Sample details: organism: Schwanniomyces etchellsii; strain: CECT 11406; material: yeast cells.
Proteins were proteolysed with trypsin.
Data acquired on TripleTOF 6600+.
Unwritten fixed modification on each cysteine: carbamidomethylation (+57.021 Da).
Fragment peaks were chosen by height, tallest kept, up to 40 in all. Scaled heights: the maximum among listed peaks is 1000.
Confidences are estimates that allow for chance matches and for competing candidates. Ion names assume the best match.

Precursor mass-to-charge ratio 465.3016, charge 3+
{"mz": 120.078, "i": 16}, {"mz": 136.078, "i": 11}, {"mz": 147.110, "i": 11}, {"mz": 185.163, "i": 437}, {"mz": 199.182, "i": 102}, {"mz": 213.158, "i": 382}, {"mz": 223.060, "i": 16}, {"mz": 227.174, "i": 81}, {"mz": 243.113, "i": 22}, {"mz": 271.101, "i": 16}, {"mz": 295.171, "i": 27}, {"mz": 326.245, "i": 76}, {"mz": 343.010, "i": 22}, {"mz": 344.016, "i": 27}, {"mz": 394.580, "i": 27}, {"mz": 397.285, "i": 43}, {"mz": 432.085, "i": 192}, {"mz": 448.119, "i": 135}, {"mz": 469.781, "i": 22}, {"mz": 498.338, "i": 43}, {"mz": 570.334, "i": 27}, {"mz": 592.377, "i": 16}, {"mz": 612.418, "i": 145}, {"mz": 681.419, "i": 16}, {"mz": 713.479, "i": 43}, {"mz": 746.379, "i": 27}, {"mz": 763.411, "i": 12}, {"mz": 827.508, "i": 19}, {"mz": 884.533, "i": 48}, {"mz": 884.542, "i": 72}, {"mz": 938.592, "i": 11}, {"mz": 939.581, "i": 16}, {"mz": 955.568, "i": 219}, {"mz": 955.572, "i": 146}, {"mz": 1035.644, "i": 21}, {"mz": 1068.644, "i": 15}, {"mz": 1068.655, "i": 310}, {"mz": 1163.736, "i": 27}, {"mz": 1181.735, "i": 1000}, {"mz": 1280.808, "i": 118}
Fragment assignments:
147.110,y1 +K
612.418,y5
713.479,y6 +T
827.508,y7 +N
884.533,y8 +G
955.568,y9 +A
1068.655,y10 +I
1181.735,y11 +I
394.580,y11^3+
1280.808,y12 +V
213.158,b2 +LV
326.245,b3 +I
681.419,b7
498.338,y4-NH3
469.781,y9-NH3^2+
1163.736,y11-H2O
185.163,a2
199.182,int II-CO
227.174,int II
Rank 1: LVIIAGNTPVLRK [near certain, 99%]
Chemical formula: C64H116N18O16 | Intensity explained: 78% | Bond coverage: 9 of 12 | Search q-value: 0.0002 | Residues the ladder does not order: P9-R12